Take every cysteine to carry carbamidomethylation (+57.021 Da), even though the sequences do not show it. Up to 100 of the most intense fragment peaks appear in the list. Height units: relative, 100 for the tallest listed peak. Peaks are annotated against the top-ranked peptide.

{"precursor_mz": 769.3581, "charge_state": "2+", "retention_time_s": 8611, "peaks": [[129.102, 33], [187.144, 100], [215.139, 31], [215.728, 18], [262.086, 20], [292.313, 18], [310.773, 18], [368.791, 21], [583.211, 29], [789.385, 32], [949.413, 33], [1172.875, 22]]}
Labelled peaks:
  187.144 a2
  949.413 y8
  789.385 y7
  215.139 b2
  262.086 internal TC
Candidates, best first:
- TITCLCLDNSGQR	90%
Chemical formula: C60H104N20O23S2; Theoretical neutral mass: 1536.7025 Da; Error: -0.5 ppm; Matched intensity: 57%; Backbone bonds with an ion: 3 of 12; Protein: U3 small nucleolar RNA-associated protein 15 homolog (TRIADDRAFT_30805, B3S863); Location: 250-262; Order not fixed by the main ion series: T1-I2, T3-L5, L7-R13

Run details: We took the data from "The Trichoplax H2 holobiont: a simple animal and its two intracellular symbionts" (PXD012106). The sample originates from Trichoplax sp. H2. Conditions of this sample: material: whole animals. The protein sample was treated with trypsin for digestion. Fragmentation was carried out by HCD, with Q Exactive as the instrument.